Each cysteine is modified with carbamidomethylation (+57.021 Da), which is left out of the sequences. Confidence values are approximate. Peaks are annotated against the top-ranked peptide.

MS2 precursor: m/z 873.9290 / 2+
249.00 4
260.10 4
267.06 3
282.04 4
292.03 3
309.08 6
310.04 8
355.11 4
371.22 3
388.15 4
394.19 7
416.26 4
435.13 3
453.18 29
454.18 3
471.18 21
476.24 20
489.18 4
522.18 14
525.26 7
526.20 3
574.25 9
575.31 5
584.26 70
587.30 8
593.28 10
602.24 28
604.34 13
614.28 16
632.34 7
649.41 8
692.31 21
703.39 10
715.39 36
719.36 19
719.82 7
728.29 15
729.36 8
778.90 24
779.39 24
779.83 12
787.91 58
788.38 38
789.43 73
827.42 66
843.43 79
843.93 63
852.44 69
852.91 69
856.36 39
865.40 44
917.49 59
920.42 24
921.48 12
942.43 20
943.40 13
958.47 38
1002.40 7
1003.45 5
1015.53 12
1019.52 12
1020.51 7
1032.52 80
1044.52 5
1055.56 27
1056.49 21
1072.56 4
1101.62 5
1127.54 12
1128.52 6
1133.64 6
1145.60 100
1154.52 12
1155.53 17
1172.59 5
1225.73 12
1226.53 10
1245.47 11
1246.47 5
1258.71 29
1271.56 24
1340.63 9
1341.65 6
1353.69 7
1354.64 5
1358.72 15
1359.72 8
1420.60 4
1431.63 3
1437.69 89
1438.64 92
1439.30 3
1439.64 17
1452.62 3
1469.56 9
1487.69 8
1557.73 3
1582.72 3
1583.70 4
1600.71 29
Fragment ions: y2 +IK at 260.10 | y4 +SE at 476.24 | y5 +Q at 604.34 | y7 +GQ at 789.43 | y9 +GA at 917.49 | y10 +D at 1032.52 | y11 +I at 1145.60 | y12 +I at 1258.71 | y13 +T at 1359.72 | y15²⁺ +NT at 787.91 | b3 +(carb)-ENT at 388.15 | b4 +T at 489.18 | b5 +I at 602.24 | b6 +I at 715.39 | b9 +DGA at 958.47 | b10 +G at 1015.53 | b12 +QQ at 1271.56 | b13 +S at 1358.72 | b14 +E at 1487.69 | b15 +I at 1600.71 | y5-NH3 at 587.30 | y8-NH3 at 843.43 | y11-H2O at 1127.54 | y15-NH3 at 1557.73 | y15-H2O²⁺ at 778.90 | b4-H2O at 471.18 | b5-H2O at 584.26 | b13-H2O at 1340.63 | b15-H2O at 1582.72 | b15-NH3 at 1583.70 | a5 at 574.25 | parent-H2O²⁺ at 865.40
Ranking:
#1 (carb)-ENTTIIDGAGQQSEIK - 0.90
Mods: carbamylation on the N-terminus
Formula: C71H119N21O30
Calculated monoisotopic mass: 1745.8432 Da
Error: +0.2 ppm
Bonds covered: 13 of 15
Observed mass: 1745.843 Da
Stretches of unproven order: N2-T3, G8-A9

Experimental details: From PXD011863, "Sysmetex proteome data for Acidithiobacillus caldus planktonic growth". Sampled organism(s): Acidithiobacillus caldus. Conditions of this sample: material: planktonic cells. Protein cleavage by trypsin. The mass spectrometer used for acquisition was LTQ Orbitrap Elite. Fragment tolerance: 0.5 m/z.